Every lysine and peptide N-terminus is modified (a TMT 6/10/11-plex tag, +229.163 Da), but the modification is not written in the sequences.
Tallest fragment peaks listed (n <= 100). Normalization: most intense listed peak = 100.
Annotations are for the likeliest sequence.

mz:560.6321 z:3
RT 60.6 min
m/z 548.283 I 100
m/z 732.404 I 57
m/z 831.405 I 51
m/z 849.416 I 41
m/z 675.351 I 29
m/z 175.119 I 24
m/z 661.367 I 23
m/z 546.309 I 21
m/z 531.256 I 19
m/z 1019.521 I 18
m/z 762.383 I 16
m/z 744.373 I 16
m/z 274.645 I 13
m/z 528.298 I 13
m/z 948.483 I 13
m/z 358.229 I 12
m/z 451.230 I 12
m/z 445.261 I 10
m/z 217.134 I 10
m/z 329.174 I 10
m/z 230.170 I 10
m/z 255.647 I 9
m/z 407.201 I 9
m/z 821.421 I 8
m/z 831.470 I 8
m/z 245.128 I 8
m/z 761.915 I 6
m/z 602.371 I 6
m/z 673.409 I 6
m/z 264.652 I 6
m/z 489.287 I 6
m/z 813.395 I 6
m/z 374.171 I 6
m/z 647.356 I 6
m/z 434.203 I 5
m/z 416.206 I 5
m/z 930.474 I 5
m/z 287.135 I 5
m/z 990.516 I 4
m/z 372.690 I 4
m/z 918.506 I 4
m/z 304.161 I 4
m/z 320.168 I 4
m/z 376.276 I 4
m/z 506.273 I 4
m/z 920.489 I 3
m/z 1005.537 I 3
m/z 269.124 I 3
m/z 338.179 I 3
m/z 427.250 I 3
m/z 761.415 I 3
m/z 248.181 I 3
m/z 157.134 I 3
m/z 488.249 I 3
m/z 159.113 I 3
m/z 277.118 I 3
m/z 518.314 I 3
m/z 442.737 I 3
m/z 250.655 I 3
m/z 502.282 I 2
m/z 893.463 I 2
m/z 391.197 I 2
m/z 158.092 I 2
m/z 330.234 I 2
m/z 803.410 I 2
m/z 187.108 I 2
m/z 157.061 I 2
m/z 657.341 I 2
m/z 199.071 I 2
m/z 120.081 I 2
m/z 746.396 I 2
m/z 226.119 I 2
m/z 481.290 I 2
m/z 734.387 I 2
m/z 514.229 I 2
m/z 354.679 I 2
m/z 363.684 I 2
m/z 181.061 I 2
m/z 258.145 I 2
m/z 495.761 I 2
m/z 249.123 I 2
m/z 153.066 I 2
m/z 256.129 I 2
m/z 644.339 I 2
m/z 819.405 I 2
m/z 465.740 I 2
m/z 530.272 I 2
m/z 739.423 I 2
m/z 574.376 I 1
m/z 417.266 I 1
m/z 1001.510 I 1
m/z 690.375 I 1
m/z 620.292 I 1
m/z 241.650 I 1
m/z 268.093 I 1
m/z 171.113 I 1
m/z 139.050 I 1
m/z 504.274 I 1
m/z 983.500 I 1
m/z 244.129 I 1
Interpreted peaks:
| m/z | ion |
|---|---|
| 548.283 | y4 |
| 732.404 | y6 |
| 831.405 | b6-H2O |
| 849.416 | b6 |
| 675.351 | b4 |
| 175.119 | y1 |
| 661.367 | y5 |
| 546.309 | b3 |
| 531.256 | y4-NH3 |
| 1019.521 | b8 |
| 762.383 | b5 |
| 744.373 | b5-H2O |
| 274.645 | y4++ |
| 528.298 | b3-H2O |
| 948.483 | b7 |
| 358.229 | b1 |
| 451.230 | y3 |
| 445.261 | b2 |
| 217.134 | internal-PF-CO |
| 230.170 | whole tag |
| 821.421 | a6 |
| 831.470 | y7 |
| 245.128 | internal-PF |
| 374.171 | internal-PFE |
| 647.356 | a4 |
| 434.203 | y3-NH3 |
| 930.474 | b7-H2O |
| 287.135 | y2-NH3 |
| 918.506 | y8 |
| 304.161 | y2 |
| 920.489 | a7 |
| 1005.537 | y9 |
| 427.250 | b2-H2O |
| 159.113 | internal-SV-CO |
| 277.118 | internal-FE |
| 518.314 | a3 |
| 158.092 | y1-NH3 |
| 330.234 | a1 |
| 187.108 | internal-SV |
| 657.341 | b4-H2O |
| 120.081 | imm. F |
| 226.119 | y3++ |
| 734.387 | a5 |
| 258.145 | internal-SVA |
| 249.123 | internal-FE-CO |
| 644.339 | y5-NH3 |
| 530.272 | y4-H2O |
| 417.266 | a2 |
| 1001.510 | b8-H2O |
| 171.113 | internal-VA |
Possible sequences:
1. QSTESSVAIPFER (near certain)
Modifications: only the fixed ones
Formula: C70[13C]4H119N18[15N]O25
Calculated monoisotopic mass: 1678.8729 Da
Error: +0.9 ppm
Measured neutral mass: 1678.874 Da
Order taken from the database: none

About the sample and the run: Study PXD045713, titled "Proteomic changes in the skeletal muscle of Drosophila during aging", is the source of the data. Taxonomy: Drosophila melanogaster. Recorded for this sample: run type: fraction series; strain: w1118; material: thorax (skeletal muscle), male; mixed conditions: age 1 week and 8 weeks; fraction: 7. Peptides were produced with trypsin as the protease. Run on Orbitrap Fusion, fragmented with HCD.